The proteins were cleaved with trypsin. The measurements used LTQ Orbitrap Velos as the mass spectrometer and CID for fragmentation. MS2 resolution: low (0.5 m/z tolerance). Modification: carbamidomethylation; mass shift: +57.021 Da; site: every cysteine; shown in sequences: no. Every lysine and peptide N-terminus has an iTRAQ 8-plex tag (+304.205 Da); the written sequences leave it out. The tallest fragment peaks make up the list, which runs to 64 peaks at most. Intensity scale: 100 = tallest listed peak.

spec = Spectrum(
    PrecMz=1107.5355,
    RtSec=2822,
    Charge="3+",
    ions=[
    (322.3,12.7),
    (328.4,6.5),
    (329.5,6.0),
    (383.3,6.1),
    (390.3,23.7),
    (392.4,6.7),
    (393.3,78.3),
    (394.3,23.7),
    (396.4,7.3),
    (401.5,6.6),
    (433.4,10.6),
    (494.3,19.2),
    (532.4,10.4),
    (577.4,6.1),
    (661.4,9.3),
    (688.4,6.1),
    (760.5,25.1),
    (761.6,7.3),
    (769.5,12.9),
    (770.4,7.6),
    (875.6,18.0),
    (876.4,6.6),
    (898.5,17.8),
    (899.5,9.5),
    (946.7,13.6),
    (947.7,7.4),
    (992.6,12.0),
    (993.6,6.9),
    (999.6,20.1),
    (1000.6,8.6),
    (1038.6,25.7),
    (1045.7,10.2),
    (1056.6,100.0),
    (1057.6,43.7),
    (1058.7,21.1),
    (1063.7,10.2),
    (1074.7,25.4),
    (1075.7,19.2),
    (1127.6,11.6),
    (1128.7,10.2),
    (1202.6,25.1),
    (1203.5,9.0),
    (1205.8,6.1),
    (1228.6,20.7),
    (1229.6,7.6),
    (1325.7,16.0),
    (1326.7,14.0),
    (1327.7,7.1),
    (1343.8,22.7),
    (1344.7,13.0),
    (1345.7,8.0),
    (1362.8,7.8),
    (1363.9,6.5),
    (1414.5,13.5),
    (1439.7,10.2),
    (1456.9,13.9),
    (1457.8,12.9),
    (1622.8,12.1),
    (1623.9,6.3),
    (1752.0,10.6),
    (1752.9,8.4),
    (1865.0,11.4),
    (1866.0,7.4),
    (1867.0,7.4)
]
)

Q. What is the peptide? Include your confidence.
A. QVEVDAQQCM(ox)LEILDTAGTEQFTAM(ox)R 0.90

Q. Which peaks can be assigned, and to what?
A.
- y2, 322.3
- y3, 393.3
- y3 isotope, 394.3
- b1, 433.4
- y4, 494.3
- b2, 532.4
- b3, 661.4
- b4, 760.5
- b4 isotope, 761.6
- y6, 769.5
- y6 isotope, 770.4
- b5, 875.6
- b5 isotope, 876.4
- y7, 898.5
- y7 isotope, 899.5
- b6, 946.7
- b6 isotope, 947.7
- y8, 999.6
- y8 isotope, 1000.6
- y9, 1056.6
- y9 isotope, 1057.6
- b7, 1074.7
- b7 isotope, 1075.7
- y10, 1127.6
- y10 isotope, 1128.7
- b8, 1202.6
- b8 isotope, 1203.5
- y11, 1228.6
- y11 isotope, 1229.6
- y12-H2O, 1325.7
- y12, 1343.8
- b9, 1362.8
- b9 isotope, 1363.9
- b22^2, 1414.5
- y13, 1456.9
- y13 isotope, 1457.8
- b11, 1622.8
- b11 isotope, 1623.9
- b12, 1752.0
- b12 isotope, 1752.9
- b13, 1865.0
- b13 isotope, 1866.0

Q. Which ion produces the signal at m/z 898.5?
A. The ion y7 accounts for m/z 898.5: the last 7 residues (EQFTAMR), charge 1+.

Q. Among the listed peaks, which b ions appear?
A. b1, b2, b3, b4, b5, b6, b7, b8, b9, b11, b12, b13 and b22.